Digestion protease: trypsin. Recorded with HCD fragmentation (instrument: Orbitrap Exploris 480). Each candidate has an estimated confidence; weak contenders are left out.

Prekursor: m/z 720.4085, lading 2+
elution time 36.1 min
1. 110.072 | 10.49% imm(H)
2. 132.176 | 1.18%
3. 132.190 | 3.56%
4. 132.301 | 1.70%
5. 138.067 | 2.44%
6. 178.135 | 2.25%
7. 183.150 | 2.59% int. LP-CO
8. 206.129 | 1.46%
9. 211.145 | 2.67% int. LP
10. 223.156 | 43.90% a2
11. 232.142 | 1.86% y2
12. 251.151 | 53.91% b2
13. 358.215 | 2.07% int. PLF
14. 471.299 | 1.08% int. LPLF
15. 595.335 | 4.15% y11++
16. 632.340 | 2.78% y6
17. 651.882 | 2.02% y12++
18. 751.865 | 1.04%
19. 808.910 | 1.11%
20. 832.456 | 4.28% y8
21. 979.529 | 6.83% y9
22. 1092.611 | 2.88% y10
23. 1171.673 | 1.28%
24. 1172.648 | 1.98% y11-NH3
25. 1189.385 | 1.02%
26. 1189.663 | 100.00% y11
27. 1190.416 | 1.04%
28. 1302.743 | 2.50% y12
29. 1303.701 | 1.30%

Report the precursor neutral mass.
It is 1438.802 Da, since (m/z − 1.00728) × 2 gives that value.

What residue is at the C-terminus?
R, that is, arginine.

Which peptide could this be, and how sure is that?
{"HLPLFLSGLTEGR": "99%"}

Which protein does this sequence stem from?
Iron-sulfur cluster-binding protein (SAMN02745219_00336, A0A1M6B7J8, Desulfofundulus thermosubterraneus), residues 434 to 446.